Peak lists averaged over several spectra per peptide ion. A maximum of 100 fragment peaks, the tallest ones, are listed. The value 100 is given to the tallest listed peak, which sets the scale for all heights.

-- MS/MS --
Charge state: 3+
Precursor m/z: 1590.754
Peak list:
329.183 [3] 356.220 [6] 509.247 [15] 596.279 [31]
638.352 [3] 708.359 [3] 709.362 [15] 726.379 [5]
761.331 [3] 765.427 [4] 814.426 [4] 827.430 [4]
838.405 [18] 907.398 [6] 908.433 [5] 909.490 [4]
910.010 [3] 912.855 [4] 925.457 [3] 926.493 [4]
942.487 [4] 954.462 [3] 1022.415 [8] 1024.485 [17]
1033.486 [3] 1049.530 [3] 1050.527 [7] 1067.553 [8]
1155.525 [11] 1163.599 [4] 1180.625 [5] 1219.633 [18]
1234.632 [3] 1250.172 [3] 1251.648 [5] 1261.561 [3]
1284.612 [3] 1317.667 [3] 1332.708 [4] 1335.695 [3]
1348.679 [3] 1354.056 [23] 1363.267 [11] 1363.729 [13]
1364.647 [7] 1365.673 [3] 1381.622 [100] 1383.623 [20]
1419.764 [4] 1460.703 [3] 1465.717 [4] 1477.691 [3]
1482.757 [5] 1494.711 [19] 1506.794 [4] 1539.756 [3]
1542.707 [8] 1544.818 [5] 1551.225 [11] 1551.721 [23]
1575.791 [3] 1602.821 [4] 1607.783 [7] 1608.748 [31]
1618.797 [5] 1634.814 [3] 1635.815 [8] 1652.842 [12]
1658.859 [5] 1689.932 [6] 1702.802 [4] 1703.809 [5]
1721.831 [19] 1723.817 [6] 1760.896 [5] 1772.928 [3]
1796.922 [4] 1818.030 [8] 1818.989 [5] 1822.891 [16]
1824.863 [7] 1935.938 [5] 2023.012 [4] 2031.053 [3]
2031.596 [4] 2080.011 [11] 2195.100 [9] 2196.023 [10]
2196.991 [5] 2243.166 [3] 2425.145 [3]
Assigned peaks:
329.183: internal TLN
509.247: y4
596.279: y5
708.359: b7-H2O
709.362: y6
726.379: b7
838.405: y7
954.462: b9
1024.485: y8
1049.530: b10-H2O
1050.527: b10-NH3
1067.553: b10
1155.525: y9
1163.599: b11-NH3
1180.625: b11
1219.633: b12-H2O
1381.622: y11
1465.717: b14-H2O
1477.691: y12-NH3
1494.711: y12
1608.748: y13
1635.815: b16-H2O
1703.809: y14-H2O
1721.831: y14
1822.891: y15
1935.938: y16
2023.012: y17
2080.011: y18
Possible identities:
#1 SSINPNLNNILGN(deam)MGLPYGTM(ox)GATQN(deam)GSLTLNLPEMWEISGYNR, tentative
#2 SSINPNLNNILGN(deam)M(ox)GLPYGTMGATQN(deam)GSLTLNLPEMWEISGYNR, speculative
The site of the modification is ambiguous.

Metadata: This sample is of Escherichia coli origin. The fragments were produced by HCD.